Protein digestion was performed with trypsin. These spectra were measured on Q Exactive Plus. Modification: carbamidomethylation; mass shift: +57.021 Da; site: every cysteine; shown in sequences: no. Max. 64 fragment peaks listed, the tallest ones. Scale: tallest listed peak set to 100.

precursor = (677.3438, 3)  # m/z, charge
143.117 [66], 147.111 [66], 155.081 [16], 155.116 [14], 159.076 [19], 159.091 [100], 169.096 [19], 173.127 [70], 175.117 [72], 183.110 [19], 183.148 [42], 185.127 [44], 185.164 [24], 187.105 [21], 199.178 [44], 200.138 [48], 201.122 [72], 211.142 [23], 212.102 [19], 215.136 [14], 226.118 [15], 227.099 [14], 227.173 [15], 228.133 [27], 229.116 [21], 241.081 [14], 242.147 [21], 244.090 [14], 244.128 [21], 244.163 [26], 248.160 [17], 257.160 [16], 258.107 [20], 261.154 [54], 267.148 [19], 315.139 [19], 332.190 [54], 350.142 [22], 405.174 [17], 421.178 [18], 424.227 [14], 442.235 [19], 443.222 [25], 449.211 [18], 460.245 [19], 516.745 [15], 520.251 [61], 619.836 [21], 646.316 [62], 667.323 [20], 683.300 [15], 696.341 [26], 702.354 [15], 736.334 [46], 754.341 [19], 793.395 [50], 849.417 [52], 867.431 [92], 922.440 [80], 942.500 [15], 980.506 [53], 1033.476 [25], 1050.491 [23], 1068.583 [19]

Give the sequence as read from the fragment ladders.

The uncharged mass of the precursor at m/z 677.3438 (3+) is 2029.010 Da.

y ladder from the C-terminus, baseline water + proton = 19.018:
y1 147.111: +128.093 = K
y2 261.154: +114.043 = N
y3 332.190: +71.036 = A
y4 460.245: +128.055 = Q
y5 646.316: +186.071 = W
y6 793.395: +147.079 = F
y7 922.440: +129.045 = E
y8 1050.491: +128.051 = Q
Subtracting the last y ion from MH+: 979.53 = residues not identified by this step

b ladder as read from the N-terminus, with a proton (1.007) as the base:
b2 169.096: +168.089 = maybe A + P; order not shown
b4 421.178: +252.082 = maybe D + H; order not shown
b5 520.251: +99.073 = V
b6 667.323: +147.072 = F
b7 754.341: +87.018 = S
b8 867.431: +113.090 = L/I
b9 980.506: +113.075 = L/I

Together the steps give (168.089 Da)(252.082 Da)VFSLLQEFWQANK, with each open stretch written as its mass. L = Leu or Ile.

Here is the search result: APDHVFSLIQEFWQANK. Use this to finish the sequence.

AP weighs 168.090, for the gap of 168.089.
DH weighs 252.086, for the gap of 252.082.
The peptide's calculated mass is 2029.006 Da.

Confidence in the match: 0.99
Matched peaks: 147.111 [y1]; 261.154 [y2]; 332.190 [y3]; 460.245 [y4]; 646.316 [y5]; 793.395 [y6]; 922.440 [y7]; 1050.491 [y8]; 169.096 [b2]; 421.178 [b4]; 520.251 [b5]; 667.323 [b6]; 754.341 [b7]; 867.431 [b8]; 980.506 [b9]; 244.128 [y2-17]; 442.235 [y4-18]; 443.222 [y4-17]; 1033.476 [y8-17]; 516.745 [y8-18^2]; 736.334 [b7-18]; 849.417 [b8-18]; 173.127 [int(SL-28)]; 183.110 [int(SL-18)]; 199.178 [int(LI-28)]; 201.122 [int(SL)]; 227.173 [int(LI)]; 242.147 [int(IQ)]; 258.107 [int(QE)]; 350.142 [int(PDH)]; 405.174 [int(QEF)]; 449.211 [int(PDHV)]; 159.091 [imm. W]